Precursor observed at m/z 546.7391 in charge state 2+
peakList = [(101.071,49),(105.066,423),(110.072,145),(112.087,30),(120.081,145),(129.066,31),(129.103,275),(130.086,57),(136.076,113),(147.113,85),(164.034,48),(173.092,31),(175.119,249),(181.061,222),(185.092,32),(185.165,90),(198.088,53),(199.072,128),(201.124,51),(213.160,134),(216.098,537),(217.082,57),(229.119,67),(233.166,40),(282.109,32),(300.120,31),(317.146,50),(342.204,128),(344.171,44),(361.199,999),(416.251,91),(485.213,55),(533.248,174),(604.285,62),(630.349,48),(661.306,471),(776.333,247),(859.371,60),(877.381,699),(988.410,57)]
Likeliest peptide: SQTDGAGDWR
Probability correct: 0.99
Modifications: none; Mass error: +0.4 ppm; Share of listed intensity explained: 64%; Backbone bonds with an ion: 7 of 9; From protein: Alpha-(1,6)-fucosyltransferase (FUT8, Q9BYC5); Position in protein: 171-180; Taxon: Homo sapiens
Ions assigned: 361.199 [y2], 877.381 [y8], 216.098 [b2], 661.306 [y6], 175.119 [y1], 776.333 [y7], 533.248 [y4], 199.072 [b2-NH3], 604.285 [y5], 859.371 [y8-H2O], 217.082 [TD internal], 988.410 [y9-NH3], 198.088 [b2-H2O], 317.146 [b3], 101.071 [imm Q], 344.171 [y2-NH3], 129.066 [GA internal], 300.120 [b3-NH3], 112.087 [imm R-NH3]

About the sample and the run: Sample species: Homo sapiens. Sample details: material: bladder tissue; method: LC-MS/MS, Q Exactive HF. Fragmentation by HCD.